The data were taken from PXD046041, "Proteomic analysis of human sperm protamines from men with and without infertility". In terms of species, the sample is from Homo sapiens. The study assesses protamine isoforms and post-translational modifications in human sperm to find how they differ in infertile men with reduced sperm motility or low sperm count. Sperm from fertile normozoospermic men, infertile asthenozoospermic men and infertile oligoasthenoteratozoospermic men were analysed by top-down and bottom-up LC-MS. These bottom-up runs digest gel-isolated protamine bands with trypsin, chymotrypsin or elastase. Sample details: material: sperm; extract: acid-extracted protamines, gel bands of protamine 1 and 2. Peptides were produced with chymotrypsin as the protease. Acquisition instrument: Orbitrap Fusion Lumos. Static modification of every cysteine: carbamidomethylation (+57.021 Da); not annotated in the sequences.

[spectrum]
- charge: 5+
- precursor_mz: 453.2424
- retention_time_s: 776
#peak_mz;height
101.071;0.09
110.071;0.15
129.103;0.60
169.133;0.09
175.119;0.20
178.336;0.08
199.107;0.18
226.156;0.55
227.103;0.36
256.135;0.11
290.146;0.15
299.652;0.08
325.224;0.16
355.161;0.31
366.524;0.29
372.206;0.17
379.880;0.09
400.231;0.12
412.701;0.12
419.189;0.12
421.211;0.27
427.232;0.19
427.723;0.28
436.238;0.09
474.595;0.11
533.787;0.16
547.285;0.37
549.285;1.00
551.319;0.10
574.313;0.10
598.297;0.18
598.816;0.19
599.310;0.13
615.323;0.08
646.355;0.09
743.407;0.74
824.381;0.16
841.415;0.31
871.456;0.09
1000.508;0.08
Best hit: KRDQSPEPKVPEQPVKEDR
Estimated probability: 99%
Also possible: none in contention
Modified residues: none
Mass error: -0.3 ppm
Backbone bonds with an ion: 13 of 18
Source protein: A-kinase anchor protein 3 (AKAP3, O75969)
Location: 608-626
Protein's organism: Homo sapiens
Measured neutral mass: 2261.176 Da
Peptide ends: one end was not made by the enzyme
Residues whose order the peaks leave open: K1-D3, Q4-S5, P6-E7, P8-K9
Fragment ions: y1 = 175.119, y2 = 290.146, y3 = 419.189, y4 = 547.285, y5 = 646.355, y6 = 743.407, y6++ = 372.206, y7 = 871.456, y7++ = 436.238, y8 = 1000.508, y9++ = 549.285, y9+++ = 366.524, y10++ = 598.816, y12+++ = 474.595, b3 = 400.231, b5 = 615.323, b7 = 841.415, b7++ = 421.211, b9++ = 533.787, y7-H2O++ = 427.232, y7-NH3++ = 427.723, b4-NH3++ = 256.135, b5-NH3 = 598.297, b5-NH3++ = 299.652, b7-NH3 = 824.381, b7-NH3++ = 412.701, b10-H2O++ = 574.313, int(PE-CO) = 199.107, int(PK) = 226.156, int(PE) = 227.103, int(PKV) = 325.224, int(PEQ) = 355.161, int(PEPKV) = 551.319, immonium Q = 101.071